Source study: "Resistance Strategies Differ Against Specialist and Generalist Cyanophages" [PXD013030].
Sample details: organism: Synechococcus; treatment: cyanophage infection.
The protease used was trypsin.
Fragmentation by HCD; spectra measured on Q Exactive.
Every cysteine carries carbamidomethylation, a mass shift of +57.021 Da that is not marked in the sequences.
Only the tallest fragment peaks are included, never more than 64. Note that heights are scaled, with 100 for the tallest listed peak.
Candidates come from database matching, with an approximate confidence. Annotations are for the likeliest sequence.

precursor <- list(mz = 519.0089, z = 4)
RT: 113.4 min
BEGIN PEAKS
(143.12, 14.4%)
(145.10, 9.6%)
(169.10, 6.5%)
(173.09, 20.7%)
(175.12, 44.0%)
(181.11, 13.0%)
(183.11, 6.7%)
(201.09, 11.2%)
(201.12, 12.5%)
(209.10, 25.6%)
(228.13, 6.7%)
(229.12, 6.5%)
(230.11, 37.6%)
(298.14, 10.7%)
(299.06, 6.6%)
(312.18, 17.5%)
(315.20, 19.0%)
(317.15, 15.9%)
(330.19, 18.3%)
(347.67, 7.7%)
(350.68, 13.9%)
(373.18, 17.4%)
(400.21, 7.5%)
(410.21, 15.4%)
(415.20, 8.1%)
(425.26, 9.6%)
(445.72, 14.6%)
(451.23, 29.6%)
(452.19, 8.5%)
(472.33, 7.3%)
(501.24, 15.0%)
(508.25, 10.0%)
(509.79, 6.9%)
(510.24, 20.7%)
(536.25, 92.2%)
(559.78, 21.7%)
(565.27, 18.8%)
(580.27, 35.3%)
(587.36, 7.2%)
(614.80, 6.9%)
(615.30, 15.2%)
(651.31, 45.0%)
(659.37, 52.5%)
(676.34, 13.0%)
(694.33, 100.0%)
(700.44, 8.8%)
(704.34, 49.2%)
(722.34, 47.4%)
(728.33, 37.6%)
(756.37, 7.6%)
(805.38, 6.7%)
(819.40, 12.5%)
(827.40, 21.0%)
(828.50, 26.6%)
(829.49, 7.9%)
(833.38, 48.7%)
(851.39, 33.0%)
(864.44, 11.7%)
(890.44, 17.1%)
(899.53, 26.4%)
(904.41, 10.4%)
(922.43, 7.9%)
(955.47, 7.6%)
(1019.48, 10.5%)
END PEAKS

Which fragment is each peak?
175.12	y1
312.18	y2
425.26	y3
659.37	y5
330.19	y5^2
819.40	y6
410.21	y6^2
890.44	y7
445.72	y7^2
1019.48	y8
510.24	y8^2
559.78	y9^2
452.19	b5
565.27	b6
728.33	b7
827.40	b8
955.47	b9
501.24	y8-H2O^2
614.80	y10-H2O^2
615.30	y10-NH3^2

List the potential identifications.
AGADHIYVQVEACPHLHR
Certainty: very strong

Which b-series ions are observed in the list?
b5, b6, b7, b8 and b9.

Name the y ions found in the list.
y1, y2, y3, y5, y6, y7, y8 and y9.

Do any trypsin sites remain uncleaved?
Zero.